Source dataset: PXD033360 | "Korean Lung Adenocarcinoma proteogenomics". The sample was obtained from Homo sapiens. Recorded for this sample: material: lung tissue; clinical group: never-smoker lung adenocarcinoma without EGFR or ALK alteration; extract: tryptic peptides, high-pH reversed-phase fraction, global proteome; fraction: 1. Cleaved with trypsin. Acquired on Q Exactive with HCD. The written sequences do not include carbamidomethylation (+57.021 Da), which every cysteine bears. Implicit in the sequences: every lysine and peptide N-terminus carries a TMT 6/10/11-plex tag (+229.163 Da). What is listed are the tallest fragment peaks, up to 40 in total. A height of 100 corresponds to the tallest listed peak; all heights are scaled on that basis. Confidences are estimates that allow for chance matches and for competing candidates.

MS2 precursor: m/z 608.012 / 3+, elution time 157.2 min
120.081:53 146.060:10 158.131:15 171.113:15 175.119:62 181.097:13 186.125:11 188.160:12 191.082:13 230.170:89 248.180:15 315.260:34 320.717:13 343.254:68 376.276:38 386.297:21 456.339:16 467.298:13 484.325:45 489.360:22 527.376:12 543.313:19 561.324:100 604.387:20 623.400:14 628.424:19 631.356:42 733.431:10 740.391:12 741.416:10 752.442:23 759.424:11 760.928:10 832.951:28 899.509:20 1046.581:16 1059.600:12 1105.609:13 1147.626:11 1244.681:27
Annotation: 175.12 y1, 484.33 y4, 320.72 y5++, 631.36 y10++, 740.39 y11++, 343.25 b1, 561.32 b2, 759.42 b4, 467.30 y4-NH3, 623.40 y5-NH3, 752.44 y6-NH3, 899.51 y7-NH3, 1046.58 y8-NH3, 1147.63 y9-NH3, 1244.68 y10-NH3, 543.31 b2-H2O, 741.42 b4-H2O, 315.26 a1, 120.08 imm(F), 230.17 cleaved tag
Potential peptides:
#1 LW[Dioxidation]PTFFERPLVR - probable
PTMs: dioxidation on W2 | Elemental formula: C85[13C]4H133N20[15N]O20 | Monoisotopic mass: 1821.0140 Da | Share of listed intensity explained: 68% | Source protein: Aldo-keto reductase family 1 member B10 (AKR1B10, O60218) | Protein positions: 79-90 | Measured neutral mass: 1821.014 Da